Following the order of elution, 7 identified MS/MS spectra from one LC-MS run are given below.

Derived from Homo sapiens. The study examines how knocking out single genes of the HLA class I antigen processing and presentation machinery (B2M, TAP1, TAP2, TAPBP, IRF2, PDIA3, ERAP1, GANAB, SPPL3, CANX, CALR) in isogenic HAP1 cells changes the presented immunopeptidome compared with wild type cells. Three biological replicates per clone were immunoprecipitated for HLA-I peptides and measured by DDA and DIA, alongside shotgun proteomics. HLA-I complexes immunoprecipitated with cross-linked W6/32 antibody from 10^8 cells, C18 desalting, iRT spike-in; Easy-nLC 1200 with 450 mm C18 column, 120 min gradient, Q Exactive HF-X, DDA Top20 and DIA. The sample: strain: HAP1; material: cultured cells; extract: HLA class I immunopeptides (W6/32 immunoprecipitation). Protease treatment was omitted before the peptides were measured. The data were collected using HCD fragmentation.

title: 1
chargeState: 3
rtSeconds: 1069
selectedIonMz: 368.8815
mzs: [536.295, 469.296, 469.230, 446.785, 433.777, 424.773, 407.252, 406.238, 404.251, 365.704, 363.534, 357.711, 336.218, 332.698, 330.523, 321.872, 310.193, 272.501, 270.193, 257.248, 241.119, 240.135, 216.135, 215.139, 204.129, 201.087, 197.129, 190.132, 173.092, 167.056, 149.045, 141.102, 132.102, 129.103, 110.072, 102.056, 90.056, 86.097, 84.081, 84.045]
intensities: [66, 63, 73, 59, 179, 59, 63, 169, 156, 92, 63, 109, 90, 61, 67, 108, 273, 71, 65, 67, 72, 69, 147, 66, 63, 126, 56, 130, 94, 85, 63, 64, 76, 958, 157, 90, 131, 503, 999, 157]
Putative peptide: KELDSKSKGL
How sure: 90%
Modified residues: none; Elemental formula: C47H85N13O17; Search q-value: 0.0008
Interpreted peaks: 84.05 [imm. E-H2O]; 84.08 [imm. K-NH3]; 86.10 [imm. L/I]; 102.06 [imm. E]; 132.10 [y1]; 240.14 [b2-H2O]; 241.12 [b2-NH3]; 310.19 [y6²⁺]; 404.25 [y4]; 469.23 [b4-NH3]

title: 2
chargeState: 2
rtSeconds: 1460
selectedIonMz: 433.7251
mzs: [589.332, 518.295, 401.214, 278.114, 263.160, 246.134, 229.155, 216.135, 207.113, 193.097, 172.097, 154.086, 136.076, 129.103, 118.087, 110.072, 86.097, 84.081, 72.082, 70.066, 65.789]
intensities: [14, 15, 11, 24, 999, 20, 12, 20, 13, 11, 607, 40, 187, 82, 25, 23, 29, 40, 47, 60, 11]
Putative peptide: GGYANSKAV
How sure: 90%
Modified residues: none; Elemental formula: C37H59N11O13; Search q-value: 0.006
Interpreted peaks: 72.08 [imm. V]; 84.08 [imm. K-NH3]; 118.09 [y1]; 136.08 [imm. Y]; 278.11 [b3]; 518.30 [y5]; 589.33 [y6]

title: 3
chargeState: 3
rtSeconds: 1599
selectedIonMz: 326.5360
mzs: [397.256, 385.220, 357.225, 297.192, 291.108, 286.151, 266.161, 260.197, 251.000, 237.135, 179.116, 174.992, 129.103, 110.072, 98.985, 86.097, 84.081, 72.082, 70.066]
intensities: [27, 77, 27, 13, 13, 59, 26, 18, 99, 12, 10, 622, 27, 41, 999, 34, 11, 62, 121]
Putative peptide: VERPVKHL
How sure: 90%
Modified residues: none; Elemental formula: C44H76N14O11; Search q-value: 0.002
Interpreted peaks: 70.07 [imm. P]; 72.08 [imm. V]; 84.08 [imm. K-NH3]; 86.10 [imm. L/I]; 110.07 [imm. H]; 297.19 [y5²⁺]; 357.23 [a3]; 385.22 [b3]; 397.26 [y3]

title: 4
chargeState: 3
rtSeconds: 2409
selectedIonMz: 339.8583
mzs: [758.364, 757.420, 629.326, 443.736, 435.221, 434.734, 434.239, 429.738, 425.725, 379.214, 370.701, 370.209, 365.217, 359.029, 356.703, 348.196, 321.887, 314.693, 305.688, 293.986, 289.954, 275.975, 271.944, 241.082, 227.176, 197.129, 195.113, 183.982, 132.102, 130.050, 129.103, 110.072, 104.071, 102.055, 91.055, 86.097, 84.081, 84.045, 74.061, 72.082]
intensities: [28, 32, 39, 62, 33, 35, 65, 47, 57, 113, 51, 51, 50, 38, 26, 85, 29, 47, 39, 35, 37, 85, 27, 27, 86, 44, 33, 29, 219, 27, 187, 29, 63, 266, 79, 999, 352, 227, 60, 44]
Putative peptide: KERLTEEL
How sure: 90%
Modified residues: none; Elemental formula: C43H76N12O16; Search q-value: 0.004
Interpreted peaks: 74.06 [imm. T]; 84.05 [imm. E-H2O]; 84.08 [imm. K-NH3]; 86.10 [imm. L/I]; 102.06 [imm. E]; 132.10 [y1]; 305.69 [b5-H2O²⁺]; 314.69 [b5²⁺]; 370.21 [b6-H2O²⁺]; 370.70 [b6-NH3²⁺]; 379.21 [b6²⁺]; 434.73 [b7-H2O²⁺]; 435.22 [b7-NH3²⁺]; 443.74 [b7²⁺]; 757.42 [b6]

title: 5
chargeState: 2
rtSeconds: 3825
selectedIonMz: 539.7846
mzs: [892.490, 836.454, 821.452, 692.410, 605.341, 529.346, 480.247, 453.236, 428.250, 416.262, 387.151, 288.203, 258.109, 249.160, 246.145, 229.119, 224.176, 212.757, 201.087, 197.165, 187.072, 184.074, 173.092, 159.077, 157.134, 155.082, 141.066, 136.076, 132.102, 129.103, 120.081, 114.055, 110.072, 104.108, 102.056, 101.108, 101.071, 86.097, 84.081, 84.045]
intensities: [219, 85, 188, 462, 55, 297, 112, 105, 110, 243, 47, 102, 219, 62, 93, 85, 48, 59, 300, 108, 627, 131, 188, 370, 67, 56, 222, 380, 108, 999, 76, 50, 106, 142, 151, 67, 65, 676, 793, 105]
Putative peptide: GEAEYIQRL
How sure: 99%
Modified residues: none; Elemental formula: C47H75N13O16; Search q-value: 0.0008
Interpreted peaks: 84.05 [imm. E-H2O]; 86.10 [imm. L/I]; 101.07 [imm. Q]; 102.06 [imm. E]; 132.10 [y1]; 136.08 [imm. Y]; 159.08 [a2]; 173.09 [int EA-CO]; 187.07 [b2]; 201.09 [int EA]; 258.11 [b3]; 288.20 [y2]; 387.15 [b4]; 416.26 [y3]; 529.35 [y4]; 692.41 [y5]; 821.45 [y6]; 892.49 [y7]

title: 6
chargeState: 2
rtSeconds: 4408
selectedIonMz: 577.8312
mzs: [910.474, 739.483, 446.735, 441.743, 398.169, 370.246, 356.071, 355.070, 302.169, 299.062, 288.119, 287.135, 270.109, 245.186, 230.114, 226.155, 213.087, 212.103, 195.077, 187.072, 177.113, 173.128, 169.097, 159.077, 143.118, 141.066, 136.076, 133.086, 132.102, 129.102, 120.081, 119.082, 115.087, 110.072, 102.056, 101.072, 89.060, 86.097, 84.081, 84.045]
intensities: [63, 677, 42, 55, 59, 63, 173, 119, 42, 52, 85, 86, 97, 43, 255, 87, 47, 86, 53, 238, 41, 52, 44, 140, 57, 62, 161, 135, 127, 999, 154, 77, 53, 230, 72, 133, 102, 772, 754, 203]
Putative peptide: GETQPQRLLL
How sure: 99%
Modified residues: none; Elemental formula: C50H87N15O16; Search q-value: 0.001
Interpreted peaks: 84.05 [imm. E-H2O]; 86.10 [imm. L/I]; 101.07 [imm. Q]; 102.06 [imm. E]; 132.10 [y1]; 159.08 [a2]; 187.07 [b2]; 245.19 [y2]; 270.11 [b3-H2O]; 288.12 [b3]; 370.25 [y6²⁺]; 398.17 [b4-H2O]; 446.74 [b8-H2O²⁺]; 739.48 [y6]; 910.47 [b8]

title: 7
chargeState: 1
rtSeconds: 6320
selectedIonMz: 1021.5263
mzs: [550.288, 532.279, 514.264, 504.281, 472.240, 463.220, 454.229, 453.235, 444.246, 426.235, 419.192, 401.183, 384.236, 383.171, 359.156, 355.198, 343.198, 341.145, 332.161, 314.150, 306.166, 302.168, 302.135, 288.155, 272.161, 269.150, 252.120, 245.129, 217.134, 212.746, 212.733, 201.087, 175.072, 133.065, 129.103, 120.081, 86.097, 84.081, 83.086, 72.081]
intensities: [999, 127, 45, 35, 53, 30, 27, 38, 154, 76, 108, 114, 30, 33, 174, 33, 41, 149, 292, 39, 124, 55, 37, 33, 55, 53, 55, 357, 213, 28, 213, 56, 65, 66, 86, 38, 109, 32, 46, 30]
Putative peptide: AETGIPFSSL
How sure: 99%
Modified residues: none; Elemental formula: C46H72N10O16; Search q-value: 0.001
Interpreted peaks: 86.10 [imm. L/I]; 120.08 [imm. F]; 175.07 [int SS]; 201.09 [b2]; 217.13 [int PF-CO]; 245.13 [int PF]; 272.16 [int TGI]; 288.16 [y3-H2O]; 302.14 [b3]; 306.17 [y3]; 314.15 [int PFS-H2O]; 332.16 [int PFS]; 359.16 [b4]; 419.19 [int PFSS]; 444.25 [a5]; 453.24 [y4]; 454.23 [b5-H2O]; 472.24 [b5]; 532.28 [y5-H2O]; 550.29 [y5]